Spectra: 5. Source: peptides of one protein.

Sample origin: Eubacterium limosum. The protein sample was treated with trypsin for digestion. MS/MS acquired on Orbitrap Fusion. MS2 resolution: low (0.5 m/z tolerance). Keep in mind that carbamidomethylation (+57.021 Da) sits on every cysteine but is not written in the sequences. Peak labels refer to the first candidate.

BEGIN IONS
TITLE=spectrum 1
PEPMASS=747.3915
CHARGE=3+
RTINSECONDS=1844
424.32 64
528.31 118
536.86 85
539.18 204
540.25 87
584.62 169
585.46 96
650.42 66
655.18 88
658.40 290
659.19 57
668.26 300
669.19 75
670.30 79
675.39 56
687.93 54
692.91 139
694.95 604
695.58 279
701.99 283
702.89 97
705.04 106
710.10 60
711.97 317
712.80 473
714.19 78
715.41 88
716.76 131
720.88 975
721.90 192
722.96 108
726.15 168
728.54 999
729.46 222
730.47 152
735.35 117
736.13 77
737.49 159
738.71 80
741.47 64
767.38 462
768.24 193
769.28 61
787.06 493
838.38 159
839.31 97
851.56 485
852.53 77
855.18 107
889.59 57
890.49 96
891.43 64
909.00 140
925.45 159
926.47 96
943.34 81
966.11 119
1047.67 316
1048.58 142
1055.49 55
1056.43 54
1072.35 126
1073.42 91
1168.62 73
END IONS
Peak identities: {"y3 +NYK": 424.32, "y4 +D": 539.18, "y5 +E": 668.26, "y6 +V": 767.38, "y7 +A": 838.38, "y8 +S": 925.45, "y9 +F": 1072.35, "y9^2+": 536.86, "y13^2+": 735.35, "b11^2+": 528.31, "b12 +L": 1168.62, "b13^2+ +F": 658.40, "b14^2+ +S": 701.99, "b15^2+ +A": 737.49, "b16^2+ +V": 787.06, "b17^2+ +E": 851.56, "b18^2+ +D": 909.00, "b19^2+ +N": 966.11, "b20^2+ +Y": 1047.67, "b14-H2O^2+": 692.91, "b15-H2O^2+": 728.54, "prec-H2O^3+": 741.47, "y4 isotope": 540.25, "y5 isotope": 669.19, "y6 isotope": 768.24, "y7 isotope": 839.31, "y8 isotope": 926.47, "y9 isotope": 1073.42}
Rank 1: VSQALSGKNAVLFSAVEDNYK
Assignment confidence: 99%
Also possible: n/a

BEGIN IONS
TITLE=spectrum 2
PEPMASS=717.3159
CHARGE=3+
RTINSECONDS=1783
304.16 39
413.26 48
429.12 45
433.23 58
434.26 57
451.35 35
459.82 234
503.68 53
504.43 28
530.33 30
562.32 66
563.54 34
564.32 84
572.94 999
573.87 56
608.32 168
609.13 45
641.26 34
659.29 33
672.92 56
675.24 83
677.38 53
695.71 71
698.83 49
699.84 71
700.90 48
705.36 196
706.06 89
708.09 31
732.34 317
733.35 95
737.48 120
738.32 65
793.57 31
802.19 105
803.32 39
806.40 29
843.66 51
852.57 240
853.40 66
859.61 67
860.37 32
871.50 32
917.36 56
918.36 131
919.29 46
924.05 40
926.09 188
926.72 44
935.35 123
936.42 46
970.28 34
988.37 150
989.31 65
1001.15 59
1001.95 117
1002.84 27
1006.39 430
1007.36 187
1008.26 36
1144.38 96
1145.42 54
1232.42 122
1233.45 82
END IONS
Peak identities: {"y2 +ER": 304.16, "y3 +E": 433.23, "y5 +NQ": 675.24, "y6 +G": 732.34, "y7 +W": 918.36, "y7^2+": 459.82, "y9 +PE": 1144.38, "y9^2+": 572.94, "y10^2+ +A": 608.32, "y11^2+ +E": 672.92, "y12^2+ +E": 737.48, "y13^2+ +E": 802.19, "y14^2+ +T": 852.57, "y15^2+ +F": 926.09, "b6": 677.38, "b7 +E": 806.40, "b8 +E": 935.35, "b9 +A": 1006.39, "b9^2+": 503.68, "b11 +PE": 1232.42, "b16^2+": 924.05, "y17-H2O^2+": 1001.95, "b6-H2O": 659.29, "b17^2+ or b9-H2O": 988.37, "y6 isotope": 733.35, "y7 isotope": 919.29, "b8 isotope": 936.42, "b9 isotope": 1007.36, "y9 isotope": 1145.42, "b11 isotope": 1233.45}
Rank 1: EAVFTEEEAPEWGNQEER
Assignment confidence: 99%
Also possible: n/a

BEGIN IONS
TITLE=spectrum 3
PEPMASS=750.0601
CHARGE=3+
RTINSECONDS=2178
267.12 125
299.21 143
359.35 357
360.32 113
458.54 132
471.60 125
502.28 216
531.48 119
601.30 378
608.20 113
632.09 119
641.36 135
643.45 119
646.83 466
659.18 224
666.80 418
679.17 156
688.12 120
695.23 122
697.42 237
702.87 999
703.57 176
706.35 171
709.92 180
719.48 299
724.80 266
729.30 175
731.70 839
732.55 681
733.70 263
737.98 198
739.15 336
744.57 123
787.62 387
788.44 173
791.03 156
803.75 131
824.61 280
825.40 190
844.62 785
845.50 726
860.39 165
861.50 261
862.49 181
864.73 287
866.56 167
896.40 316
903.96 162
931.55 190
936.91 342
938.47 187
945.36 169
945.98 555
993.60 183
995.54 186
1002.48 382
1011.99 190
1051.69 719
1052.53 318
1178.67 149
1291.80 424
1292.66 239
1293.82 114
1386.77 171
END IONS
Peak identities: {"y3 +IVK": 359.35, "y4 +V": 458.54, "y6 +NA": 643.45, "y8 +GS": 787.62, "y9 +G": 844.62, "y14^2+": 695.23, "y17^2+ +STA": 824.61, "y19^2+ +EV": 938.47, "b5": 502.28, "b6 +V": 601.30, "b10": 931.55, "b12 +SC": 1178.67, "b13 +L": 1291.80, "b14^2+ +I": 702.87, "b15^2+ +G": 731.70, "b17^2+ +GS": 803.75, "b19^2+ +NA": 896.40, "b21^2+ +VI": 1002.48, "b22^2+ +V": 1051.69, "b14-H2O": 1386.77, "b9 or b18^2+": 860.39, "y3 isotope": 360.32, "y8 isotope": 788.44, "b13 isotope": 1292.66}
Rank 1: GIAMEVSTAASCLIGGSNAVIVK
Assignment confidence: 99%
Also possible: n/a

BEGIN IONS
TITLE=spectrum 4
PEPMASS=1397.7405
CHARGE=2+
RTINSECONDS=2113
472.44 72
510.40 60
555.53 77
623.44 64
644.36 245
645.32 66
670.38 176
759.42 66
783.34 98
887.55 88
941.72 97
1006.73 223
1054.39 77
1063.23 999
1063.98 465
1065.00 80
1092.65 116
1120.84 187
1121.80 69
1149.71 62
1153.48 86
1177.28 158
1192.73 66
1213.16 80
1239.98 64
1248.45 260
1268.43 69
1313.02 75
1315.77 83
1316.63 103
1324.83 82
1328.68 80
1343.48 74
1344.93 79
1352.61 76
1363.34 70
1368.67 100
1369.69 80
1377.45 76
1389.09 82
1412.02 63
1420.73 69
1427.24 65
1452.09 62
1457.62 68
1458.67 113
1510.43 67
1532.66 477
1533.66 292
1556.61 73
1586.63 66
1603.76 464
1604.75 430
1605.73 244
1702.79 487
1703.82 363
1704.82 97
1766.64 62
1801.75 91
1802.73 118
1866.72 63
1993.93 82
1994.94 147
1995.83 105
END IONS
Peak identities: {"y4": 472.44, "y6 +GD": 644.36, "y7 +D": 759.42, "y8 +K": 887.55, "y12": 1315.77, "y14 +GC": 1532.66, "y15 +A": 1603.76, "y16 +V": 1702.79, "y17 +V": 1801.75, "y19^2+ +PL": 1006.73, "y20^2+ +L": 1063.23, "y21^2+ +D": 1120.84, "y22^2+ +I": 1177.28, "y24^2+ +AA": 1248.45, "b7": 670.38, "b8 +L": 783.34, "b11 +PLV": 1092.65, "b26^2+": 1324.83, "y13-H2O": 1457.62, "y13-NH3": 1458.67, "y15-NH3": 1586.63, "y19-H2O": 1993.93, "y19-NH3": 1994.94, "y6 isotope": 645.32, "y14 isotope": 1533.66, "y15 isotope": 1604.75, "y16 isotope": 1703.82, "y17 isotope": 1802.73, "y19-NH3 isotope": 1995.83}
Rank 1: AVEAAIDLPLVVAGCNNAEKDGDLLVK
Assignment confidence: 99%
Also possible: n/a

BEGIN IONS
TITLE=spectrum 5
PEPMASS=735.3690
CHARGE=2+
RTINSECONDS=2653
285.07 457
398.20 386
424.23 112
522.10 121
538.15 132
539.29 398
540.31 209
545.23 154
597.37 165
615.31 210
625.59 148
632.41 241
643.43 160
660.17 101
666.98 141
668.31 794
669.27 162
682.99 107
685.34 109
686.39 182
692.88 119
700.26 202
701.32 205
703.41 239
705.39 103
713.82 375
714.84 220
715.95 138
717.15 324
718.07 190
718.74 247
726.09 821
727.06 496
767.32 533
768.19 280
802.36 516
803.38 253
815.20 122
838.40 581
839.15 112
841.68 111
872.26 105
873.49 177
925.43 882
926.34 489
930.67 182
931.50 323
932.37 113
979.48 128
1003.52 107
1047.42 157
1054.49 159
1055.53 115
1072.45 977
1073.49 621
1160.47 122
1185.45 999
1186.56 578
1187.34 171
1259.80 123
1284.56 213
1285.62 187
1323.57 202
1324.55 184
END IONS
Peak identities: {"y3 +NYK": 424.23, "y4 +D": 539.29, "y5 +E": 668.31, "y6 +V": 767.32, "y7 +A": 838.40, "y8 +S": 925.43, "y9 +F": 1072.45, "y10 +L": 1185.45, "y11 +V": 1284.56, "b3 +NAV": 285.07, "b4 +L": 398.20, "b5 +F": 545.23, "b6 +S": 632.41, "b7 +A": 703.41, "b8 +V": 802.36, "b9 +E": 931.50, "b11 +DN": 1160.47, "b12 +Y": 1323.57, "y9-H2O": 1054.49, "b6-NH3": 615.31, "b7-H2O": 685.34, "b7-NH3": 686.39, "prec-H2O^2+": 726.09, "y5 isotope": 669.27, "y6 isotope": 768.19, "b8 isotope": 803.38, "y8 isotope": 926.34, "b9 isotope": 932.37, "y9-H2O isotope": 1055.53, "y9 isotope": 1073.49, "y10 isotope": 1186.56, "y11 isotope": 1285.62, "b12 isotope": 1324.55}
Rank 1: NAVLFSAVEDNYK
Assignment confidence: 99%
Also possible: n/a

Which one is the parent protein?
Acetyl-CoA decarbonylase/synthase complex subunit delta (acsD, A0AAC9QTQ6).

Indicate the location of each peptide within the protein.
AVEAAIDLPLVVAGCNNAEKDGDLLVK (114-140), VSQALSGKNAVLFSAVEDNYK (141-161), NAVLFSAVEDNYK (149-161), EAVFTEEEAPEWGNQEER (254-271), GIAMEVSTAASCLIGGSNAVIVK (272-294).

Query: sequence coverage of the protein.
89 of 311 residues; coverage 29%.